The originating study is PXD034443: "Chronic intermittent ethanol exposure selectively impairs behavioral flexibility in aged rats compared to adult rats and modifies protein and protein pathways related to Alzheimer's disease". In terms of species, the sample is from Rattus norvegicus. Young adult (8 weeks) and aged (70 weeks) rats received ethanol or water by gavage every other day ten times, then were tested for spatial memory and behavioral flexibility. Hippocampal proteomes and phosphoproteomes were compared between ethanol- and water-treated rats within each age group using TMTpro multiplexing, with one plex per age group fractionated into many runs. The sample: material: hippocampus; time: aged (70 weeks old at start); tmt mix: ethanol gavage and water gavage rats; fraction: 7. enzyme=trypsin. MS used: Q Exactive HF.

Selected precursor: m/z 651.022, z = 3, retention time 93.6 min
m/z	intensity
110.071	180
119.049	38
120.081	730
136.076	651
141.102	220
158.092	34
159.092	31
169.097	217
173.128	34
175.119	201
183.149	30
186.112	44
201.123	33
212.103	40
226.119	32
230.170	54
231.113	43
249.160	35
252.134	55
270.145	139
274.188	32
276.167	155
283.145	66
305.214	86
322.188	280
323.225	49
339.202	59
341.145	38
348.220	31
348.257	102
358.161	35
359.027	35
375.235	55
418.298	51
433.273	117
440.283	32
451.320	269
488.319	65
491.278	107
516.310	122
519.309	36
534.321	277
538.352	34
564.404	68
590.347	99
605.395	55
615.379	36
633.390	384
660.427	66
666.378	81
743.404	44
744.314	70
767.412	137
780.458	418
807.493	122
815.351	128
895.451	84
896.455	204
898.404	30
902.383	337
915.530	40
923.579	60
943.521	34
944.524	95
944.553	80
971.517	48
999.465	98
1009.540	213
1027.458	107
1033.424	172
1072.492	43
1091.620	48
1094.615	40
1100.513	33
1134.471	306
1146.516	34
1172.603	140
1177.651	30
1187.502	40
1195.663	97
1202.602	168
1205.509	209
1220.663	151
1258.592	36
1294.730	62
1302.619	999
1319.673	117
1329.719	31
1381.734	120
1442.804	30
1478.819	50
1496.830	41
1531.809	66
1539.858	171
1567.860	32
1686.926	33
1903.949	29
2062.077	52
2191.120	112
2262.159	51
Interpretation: (tmtpro)-QTVFYLEDYLTVR 99%
PTMs: a TMTpro tag on the N-terminus
Chemical formula: C85[13C]7H140N18[15N]2O26
Intensity explained: 30%
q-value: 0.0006
Neutral mass: 1950.044 Da
Explained peaks: F immonium (120.081), Y immonium (136.076), b4+ (780.458), b3+ (633.390), b2+ (534.321), y1+ (175.119), b2-H2O+ (516.310), b1+ (433.273), tag ion (305.214), y7+ (895.451), y4+ (488.319), a3+ (605.395), y3+ (375.235), a5+ (915.530), b3-H2O+ (615.379), int LED (358.161), y1-NH3+ (158.092), b5+ (943.521), y2+ (274.188)